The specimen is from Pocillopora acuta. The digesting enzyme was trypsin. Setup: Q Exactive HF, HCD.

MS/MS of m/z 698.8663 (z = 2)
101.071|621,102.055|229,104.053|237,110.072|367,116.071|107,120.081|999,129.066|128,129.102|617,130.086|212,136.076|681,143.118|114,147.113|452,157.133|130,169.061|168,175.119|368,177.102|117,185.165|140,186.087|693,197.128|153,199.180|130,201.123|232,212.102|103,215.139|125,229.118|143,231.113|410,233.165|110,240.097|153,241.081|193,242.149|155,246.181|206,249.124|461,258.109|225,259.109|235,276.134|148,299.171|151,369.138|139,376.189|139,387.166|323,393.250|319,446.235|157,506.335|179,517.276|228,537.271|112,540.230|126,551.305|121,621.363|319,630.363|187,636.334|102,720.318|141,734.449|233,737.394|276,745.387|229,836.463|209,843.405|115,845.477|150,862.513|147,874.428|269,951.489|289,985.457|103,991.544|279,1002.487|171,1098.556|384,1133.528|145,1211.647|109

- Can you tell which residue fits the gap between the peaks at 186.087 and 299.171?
  The gap comes to 113.084. The residue that fits is leucine or isoleucine (L/I), residue mass 113.084.

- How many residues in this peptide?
  Residues: 12.

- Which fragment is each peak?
  175.119 y1 +R | 737.394 y6 | 836.463 y7 +V | 951.489 y8 +D | 1098.556 y9 +F | 1211.647 y10 +I | 186.087 b2 +GQ | 299.171 b3 +I | 446.235 b4 +F | 169.061 b2-NH3 | 376.189 int(IFD) | 101.071 Imm-Q | 120.081 Imm-F

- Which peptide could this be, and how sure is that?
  {"GQIFDVTVTFNR": 0.99}

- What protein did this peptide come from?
  Transglutaminase-like domain-containing protein (pdam_00009945, A0A3M6UU22, Pocillopora damicornis), residues 105 to 116; it is shared, with other genes numbering 1.

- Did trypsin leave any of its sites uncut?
  Missed cleavages: none.